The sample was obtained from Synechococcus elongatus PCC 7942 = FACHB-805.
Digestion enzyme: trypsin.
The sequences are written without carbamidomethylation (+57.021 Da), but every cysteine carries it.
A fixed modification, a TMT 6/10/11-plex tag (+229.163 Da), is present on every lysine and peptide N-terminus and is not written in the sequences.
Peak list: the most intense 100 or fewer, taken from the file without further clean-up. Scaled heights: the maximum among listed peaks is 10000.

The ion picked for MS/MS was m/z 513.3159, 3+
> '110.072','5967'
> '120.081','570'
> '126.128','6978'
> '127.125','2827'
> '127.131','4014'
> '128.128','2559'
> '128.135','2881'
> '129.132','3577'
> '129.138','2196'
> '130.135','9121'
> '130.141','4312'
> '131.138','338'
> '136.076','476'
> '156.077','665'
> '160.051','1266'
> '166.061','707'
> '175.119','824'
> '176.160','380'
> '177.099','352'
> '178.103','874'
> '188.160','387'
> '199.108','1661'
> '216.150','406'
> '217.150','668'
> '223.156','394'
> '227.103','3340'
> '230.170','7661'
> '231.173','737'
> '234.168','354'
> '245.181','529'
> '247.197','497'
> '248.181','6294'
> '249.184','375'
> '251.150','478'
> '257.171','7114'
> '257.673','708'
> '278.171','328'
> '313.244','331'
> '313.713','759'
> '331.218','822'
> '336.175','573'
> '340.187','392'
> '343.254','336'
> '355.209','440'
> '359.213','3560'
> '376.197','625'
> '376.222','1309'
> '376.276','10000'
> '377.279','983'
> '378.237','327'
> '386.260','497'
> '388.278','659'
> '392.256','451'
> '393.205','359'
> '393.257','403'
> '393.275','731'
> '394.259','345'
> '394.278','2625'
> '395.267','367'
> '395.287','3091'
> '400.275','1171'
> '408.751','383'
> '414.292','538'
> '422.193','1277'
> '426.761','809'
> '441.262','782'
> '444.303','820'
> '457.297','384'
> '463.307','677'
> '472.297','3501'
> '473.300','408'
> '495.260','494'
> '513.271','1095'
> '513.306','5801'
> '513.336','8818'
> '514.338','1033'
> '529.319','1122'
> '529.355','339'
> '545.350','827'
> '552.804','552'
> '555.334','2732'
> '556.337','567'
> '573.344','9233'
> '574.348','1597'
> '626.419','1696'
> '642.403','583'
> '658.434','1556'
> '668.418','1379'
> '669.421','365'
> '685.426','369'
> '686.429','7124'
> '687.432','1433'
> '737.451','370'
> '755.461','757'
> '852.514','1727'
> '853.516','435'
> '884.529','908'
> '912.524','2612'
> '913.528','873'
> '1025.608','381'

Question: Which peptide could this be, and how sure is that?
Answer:
* EITLPEIHK: very high, 99%

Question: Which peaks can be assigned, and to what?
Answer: 110.072 is imm(H) | 126.128 is reporter ion | 127.125 is reporter ion | 127.131 is reporter ion | 128.128 is reporter ion | 128.135 is reporter ion | 129.132 is reporter ion | 129.138 is reporter ion | 130.135 is reporter ion | 130.141 is reporter ion | 131.138 is reporter ion | 199.108 is int PE-CO | 223.156 is int IH-CO | 227.103 is int PE | 230.170 is tag ion | 231.173 is tag ion iso1 | 251.150 is int IH | 257.171 is y_2 2+ | 257.673 is y_2 2+ iso1 | 313.713 is y_3 2+ | 331.218 is a_1 | 340.187 is int LPE | 359.213 is b_1 | 376.276 is y_1 | 377.279 is y_1 iso1 | 378.237 is y_4 2+ | 426.761 is y_5 2+ | 444.303 is a_2 | 472.297 is b_2 | 473.300 is b_2 iso1 | 545.350 is a_3 | 555.334 is b_3-H2O | 556.337 is b_3-H2O iso1 | 573.344 is b_3 | 574.348 is b_3 iso1 | 626.419 is y_3 | 658.434 is a_4 | 668.418 is b_4-H2O | 669.421 is b_4-H2O iso1 | 686.429 is b_4 | 687.432 is b_4 iso1 | 737.451 is y_4-H2O | 755.461 is y_4 | 852.514 is y_5 | 853.516 is y_5 iso1 | 884.529 is a_6 | 912.524 is b_6 | 913.528 is b_6 iso1 | 1025.608 is b_7